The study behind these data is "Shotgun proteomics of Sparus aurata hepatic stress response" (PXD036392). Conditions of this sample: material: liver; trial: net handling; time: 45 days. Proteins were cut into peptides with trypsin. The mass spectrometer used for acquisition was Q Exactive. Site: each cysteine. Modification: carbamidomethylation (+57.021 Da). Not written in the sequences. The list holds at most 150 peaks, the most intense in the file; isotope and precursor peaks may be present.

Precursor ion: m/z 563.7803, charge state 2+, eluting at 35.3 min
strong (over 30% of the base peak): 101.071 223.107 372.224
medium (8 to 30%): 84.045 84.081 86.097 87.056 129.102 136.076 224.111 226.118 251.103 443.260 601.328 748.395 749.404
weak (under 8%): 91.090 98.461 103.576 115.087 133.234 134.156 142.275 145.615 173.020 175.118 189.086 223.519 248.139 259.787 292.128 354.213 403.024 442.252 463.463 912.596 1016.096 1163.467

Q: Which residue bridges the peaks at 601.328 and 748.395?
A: They sit 147.067 apart, and that matches phenylalanine (F) (residue mass 147.068).

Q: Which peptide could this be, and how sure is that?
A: SYQFSAAPQK [0.99]

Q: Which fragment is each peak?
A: a2 (223.107), y3 (372.224), imm. Q (101.071), imm. Y (136.076), y7 (748.395), y4 (443.260), internal PQ (226.118), b2 (251.103), imm. Q-NH3 (84.045), y6 (601.328), y1-H2O (129.102), imm. K-NH3 (84.081), a2 M+1 (224.111), y7 M+1 (749.404), y3-H2O (354.213), internal YQ (292.128)

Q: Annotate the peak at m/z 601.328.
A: The ion y6 gives the peak at m/z 601.328; it corresponds to the last 6 residues (SAAPQK), charge 1+.

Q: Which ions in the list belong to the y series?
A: y3, y4, y6 and y7.

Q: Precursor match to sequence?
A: The calculated m/z is 563.7800, so the error is +0.5 ppm.

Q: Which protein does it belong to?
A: Keratin 15 (krt94, A0A671TYG4), residues 19 to 28.